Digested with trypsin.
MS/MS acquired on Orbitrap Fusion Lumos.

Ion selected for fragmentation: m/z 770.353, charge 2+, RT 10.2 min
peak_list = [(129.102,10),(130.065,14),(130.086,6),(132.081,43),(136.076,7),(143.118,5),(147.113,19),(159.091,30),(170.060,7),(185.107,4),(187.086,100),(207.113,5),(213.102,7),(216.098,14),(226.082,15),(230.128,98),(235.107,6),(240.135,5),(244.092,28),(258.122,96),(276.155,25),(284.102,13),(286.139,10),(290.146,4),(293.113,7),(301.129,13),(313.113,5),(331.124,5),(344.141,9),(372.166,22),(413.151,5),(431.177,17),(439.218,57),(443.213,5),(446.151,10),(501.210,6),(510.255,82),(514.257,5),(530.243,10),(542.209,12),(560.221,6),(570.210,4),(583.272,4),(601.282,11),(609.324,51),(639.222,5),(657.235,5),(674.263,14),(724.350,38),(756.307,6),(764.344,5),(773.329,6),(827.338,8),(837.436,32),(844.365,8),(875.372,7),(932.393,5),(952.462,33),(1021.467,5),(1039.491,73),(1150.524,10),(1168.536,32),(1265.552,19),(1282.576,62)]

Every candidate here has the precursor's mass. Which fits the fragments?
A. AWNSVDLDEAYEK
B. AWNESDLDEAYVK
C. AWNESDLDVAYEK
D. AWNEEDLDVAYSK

C = AWNESDLDVAYEK. Matched b and y ions: 8 for A, 11 for B, 14 for C and 7 for D.

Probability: 99%
What each peak is:
129.102	y1-H2O
130.086	y1-NH3
136.076	Imm-Y
147.113	y1
159.091	Imm-W
207.113	int(AY-CO)
216.098	int(NE-CO)
226.082	int(NE-H2O)
230.128	a2
235.107	int(AY)
244.092	int(NE)
258.122	b2
276.155	y2
286.139	int(DVA)
293.113	int(YE)
301.129	int(WN)
313.113	int(NES-H2O)
331.124	int(NES)
372.166	b3
431.177	int(SDLD)
439.218	y3
443.213	int(DLDV)
446.151	int(NESD)
501.210	b4
510.255	y4
609.324	y5
724.350	y6
837.436	y7
952.462	y8
1039.491	y9
1150.524	y10-H2O
1168.536	y10
1265.552	y11-NH3
1282.576	y11